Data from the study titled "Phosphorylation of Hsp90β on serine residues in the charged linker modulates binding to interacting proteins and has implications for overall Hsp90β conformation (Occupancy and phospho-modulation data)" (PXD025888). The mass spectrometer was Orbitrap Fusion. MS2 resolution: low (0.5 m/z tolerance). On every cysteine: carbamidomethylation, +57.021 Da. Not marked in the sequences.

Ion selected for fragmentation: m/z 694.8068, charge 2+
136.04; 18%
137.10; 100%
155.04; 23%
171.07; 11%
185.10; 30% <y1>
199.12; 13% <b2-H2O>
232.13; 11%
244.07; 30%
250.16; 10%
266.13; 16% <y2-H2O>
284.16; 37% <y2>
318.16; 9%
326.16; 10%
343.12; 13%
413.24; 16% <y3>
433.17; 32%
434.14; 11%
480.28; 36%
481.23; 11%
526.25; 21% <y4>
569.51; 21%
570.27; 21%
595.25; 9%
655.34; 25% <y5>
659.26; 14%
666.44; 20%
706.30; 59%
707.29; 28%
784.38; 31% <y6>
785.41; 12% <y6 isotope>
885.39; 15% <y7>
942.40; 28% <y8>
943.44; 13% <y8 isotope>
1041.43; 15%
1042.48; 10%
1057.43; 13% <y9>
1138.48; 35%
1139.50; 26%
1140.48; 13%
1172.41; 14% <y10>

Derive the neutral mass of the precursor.
Mass (neutral) 1387.599 Da, computed as (m/z − 1.00728) × 2.

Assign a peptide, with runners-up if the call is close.
ESDDGTEELEVR(+10)
Match probability: 0.99

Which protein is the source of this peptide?
Gephyrin (GPHN, Q9NQX3), residues 435 to 446.

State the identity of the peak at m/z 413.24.
m/z 413.24 is assigned as y3, that is, the last 3 residues (EVR), charge 1+.

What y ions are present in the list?
y1, y2, y3, y4, y5, y6, y7, y8, y9 and y10.